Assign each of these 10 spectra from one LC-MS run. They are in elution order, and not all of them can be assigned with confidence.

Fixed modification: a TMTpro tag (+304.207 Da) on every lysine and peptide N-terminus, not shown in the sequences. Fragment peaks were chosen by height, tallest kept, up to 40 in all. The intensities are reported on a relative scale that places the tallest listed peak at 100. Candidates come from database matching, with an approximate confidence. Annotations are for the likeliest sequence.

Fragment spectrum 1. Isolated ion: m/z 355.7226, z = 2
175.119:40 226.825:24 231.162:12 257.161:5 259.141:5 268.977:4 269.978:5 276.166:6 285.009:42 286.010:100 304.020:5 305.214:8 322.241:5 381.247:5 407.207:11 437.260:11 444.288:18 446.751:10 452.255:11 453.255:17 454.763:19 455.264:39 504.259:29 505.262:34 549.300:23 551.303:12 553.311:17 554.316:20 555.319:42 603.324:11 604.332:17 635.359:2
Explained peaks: no assignments
ID: no peptide assigned

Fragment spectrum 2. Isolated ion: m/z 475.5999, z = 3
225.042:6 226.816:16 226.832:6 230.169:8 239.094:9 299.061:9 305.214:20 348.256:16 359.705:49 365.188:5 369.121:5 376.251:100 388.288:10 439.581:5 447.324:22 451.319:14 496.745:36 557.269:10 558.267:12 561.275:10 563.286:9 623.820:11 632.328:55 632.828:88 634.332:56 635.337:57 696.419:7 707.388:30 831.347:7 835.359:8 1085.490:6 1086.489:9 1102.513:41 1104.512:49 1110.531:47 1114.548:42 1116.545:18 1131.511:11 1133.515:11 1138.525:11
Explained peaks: no assignments
ID: no reliable match

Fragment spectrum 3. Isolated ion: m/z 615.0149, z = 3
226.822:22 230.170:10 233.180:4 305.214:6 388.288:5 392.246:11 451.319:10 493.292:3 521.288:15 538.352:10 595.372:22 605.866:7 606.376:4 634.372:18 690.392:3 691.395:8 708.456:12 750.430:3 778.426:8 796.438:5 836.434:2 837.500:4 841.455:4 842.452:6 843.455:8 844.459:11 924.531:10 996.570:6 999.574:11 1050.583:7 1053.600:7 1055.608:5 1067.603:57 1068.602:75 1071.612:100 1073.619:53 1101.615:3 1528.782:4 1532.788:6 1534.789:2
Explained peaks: no assignments
ID: unknown

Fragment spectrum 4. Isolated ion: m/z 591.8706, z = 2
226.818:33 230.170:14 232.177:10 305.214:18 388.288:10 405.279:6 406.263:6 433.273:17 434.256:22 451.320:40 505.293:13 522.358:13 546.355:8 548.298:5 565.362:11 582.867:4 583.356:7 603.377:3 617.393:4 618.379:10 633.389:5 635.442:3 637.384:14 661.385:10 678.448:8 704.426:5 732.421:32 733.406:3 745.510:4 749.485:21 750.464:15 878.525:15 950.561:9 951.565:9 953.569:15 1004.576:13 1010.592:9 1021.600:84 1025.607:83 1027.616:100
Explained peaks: no assignments
ID: not identified

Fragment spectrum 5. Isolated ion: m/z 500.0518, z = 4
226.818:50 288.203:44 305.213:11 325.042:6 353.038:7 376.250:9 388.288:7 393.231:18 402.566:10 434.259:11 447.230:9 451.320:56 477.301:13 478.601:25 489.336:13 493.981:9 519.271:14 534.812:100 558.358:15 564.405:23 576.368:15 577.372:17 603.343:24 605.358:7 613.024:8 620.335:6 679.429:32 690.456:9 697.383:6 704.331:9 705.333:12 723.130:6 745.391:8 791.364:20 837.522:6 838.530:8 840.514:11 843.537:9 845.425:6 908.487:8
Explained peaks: 451.320 -> y1 | 564.405 -> y2 | 679.429 -> y3 | 477.301 -> b3++ | 534.812 -> b4++ | 603.343 -> b5++ | 402.566 -> b5+++ | 478.601 -> b7+++ | 305.213 -> tag ion
ID: KSEDHIDLK
ID confidence: 90%
Formula: C70[13C]21H152N16[15N]6O26
Calculated monoisotopic mass: 1996.1775 Da
Mass error: +0.3 ppm
Backbone bonds with an ion: 6 of 8
Species: Bdellovibrio bacteriovorus

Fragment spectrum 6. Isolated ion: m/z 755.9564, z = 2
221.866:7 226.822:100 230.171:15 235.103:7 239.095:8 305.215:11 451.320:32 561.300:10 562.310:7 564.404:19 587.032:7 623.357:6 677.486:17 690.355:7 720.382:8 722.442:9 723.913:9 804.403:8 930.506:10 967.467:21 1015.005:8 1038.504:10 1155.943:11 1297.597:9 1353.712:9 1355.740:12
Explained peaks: no assignments
ID: unknown

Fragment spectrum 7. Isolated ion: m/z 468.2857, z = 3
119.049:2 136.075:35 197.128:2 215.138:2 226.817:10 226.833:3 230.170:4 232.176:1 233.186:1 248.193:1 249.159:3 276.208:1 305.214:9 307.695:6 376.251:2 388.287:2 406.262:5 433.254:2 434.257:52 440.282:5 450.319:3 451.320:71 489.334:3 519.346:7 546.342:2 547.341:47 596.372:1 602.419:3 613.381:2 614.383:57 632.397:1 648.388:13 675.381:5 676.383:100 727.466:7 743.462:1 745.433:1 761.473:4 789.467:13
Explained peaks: no assignments
ID: unassigned

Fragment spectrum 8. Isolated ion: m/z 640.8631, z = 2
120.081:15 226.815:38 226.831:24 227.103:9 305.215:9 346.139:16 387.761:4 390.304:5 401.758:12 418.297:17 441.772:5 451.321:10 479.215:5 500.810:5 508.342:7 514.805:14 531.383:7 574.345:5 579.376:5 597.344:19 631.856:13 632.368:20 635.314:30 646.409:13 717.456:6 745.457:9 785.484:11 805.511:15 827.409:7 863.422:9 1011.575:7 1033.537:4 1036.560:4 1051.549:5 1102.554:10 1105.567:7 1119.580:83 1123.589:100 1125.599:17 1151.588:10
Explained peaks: 479.215 -> y4 | 635.314 -> y5 | 863.422 -> y7 | 418.297 -> b1 | 531.383 -> b2 | 646.409 -> b3 | 401.758 -> b4++ | 514.805 -> b6++ | 785.484 -> b4-NH3 | 441.772 -> b5-NH3++ | 1011.575 -> b6-NH3 | 390.304 -> a1 | 631.856 -> precursor-H2O++ | 120.081 -> immonium F | 305.215 -> tag ion
ID: ILDRPEFS
ID confidence: 80%

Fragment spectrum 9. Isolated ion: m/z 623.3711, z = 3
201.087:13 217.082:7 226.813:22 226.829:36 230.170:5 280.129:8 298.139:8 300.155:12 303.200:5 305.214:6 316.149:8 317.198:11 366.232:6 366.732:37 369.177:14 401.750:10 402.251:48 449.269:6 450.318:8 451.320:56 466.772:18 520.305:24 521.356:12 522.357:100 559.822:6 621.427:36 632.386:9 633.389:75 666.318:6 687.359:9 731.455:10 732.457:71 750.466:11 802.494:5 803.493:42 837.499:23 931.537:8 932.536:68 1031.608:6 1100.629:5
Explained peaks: 451.320 -> y1 | 621.427 -> y3 | 750.466 -> y4 | 837.499 -> y5 | 1031.608 -> b5 | 559.822 -> b6++ | 732.457 -> y4-H2O | 366.732 -> y4-H2O++ | 1100.629 -> b6-H2O | 300.155 -> int. EGL | 305.214 -> tag ion
ID: FYLFRSEGLK
ID confidence: 35%

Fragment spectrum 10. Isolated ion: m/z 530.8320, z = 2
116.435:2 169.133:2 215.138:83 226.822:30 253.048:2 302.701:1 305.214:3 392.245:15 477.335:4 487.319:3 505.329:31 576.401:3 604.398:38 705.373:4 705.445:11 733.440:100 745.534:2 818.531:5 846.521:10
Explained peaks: 215.138 -> y2 | 392.245 -> b1 | 505.329 -> b2 | 604.398 -> b3 | 733.440 -> b4 | 846.521 -> b5 | 487.319 -> b2-H2O | 477.335 -> a2 | 576.401 -> a3 | 705.445 -> a4 | 818.531 -> a5 | 305.214 -> tag ion
ID: SIVEIPV
ID confidence: 75%

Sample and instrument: organism=Bdellovibrio bacteriovorus HD100. The sample: strain: HD100 and K-12 MG1655; material: cell pellet; genotype: wild type; medium: Ca/HEPES buffer. The digesting enzyme was trypsin. Acquisition instrument: Orbitrap Fusion Lumos.